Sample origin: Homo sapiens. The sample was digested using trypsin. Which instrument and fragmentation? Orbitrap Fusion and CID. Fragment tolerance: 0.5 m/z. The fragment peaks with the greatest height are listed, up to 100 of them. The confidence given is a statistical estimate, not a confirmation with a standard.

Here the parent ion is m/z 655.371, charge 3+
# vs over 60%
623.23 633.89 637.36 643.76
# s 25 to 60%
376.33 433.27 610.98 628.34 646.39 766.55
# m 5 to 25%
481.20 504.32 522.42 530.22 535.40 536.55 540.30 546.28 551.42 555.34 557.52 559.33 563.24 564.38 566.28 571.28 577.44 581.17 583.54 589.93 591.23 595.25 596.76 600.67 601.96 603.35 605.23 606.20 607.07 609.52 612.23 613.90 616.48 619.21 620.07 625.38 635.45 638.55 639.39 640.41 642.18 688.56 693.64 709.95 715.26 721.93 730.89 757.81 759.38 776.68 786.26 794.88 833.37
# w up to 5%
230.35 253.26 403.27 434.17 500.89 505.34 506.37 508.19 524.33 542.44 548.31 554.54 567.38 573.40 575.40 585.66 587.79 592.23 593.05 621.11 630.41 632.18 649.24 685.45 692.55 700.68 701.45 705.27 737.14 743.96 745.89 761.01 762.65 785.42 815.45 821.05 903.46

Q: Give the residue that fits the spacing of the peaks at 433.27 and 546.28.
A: Delta = 113.01; match: leucine or isoleucine (L/I) (residue mass 113.08).

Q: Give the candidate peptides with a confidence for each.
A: (+229.16)-TEVSDK(+42.01)SIATDLGK(+229.16)
Assignment confidence: 95%

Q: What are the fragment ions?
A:
376.33  y1
433.27  y2
434.17  y2 M+1
546.28  y3
557.52  b8-H2O++
559.33  b3
566.28  b8++
601.96  b9++
628.34  b4-H2O
646.39  b4
709.95  b11++
766.55  b12++
794.88  b13++

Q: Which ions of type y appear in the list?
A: y1, y2 and y3.

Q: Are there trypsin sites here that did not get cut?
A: Count: 0.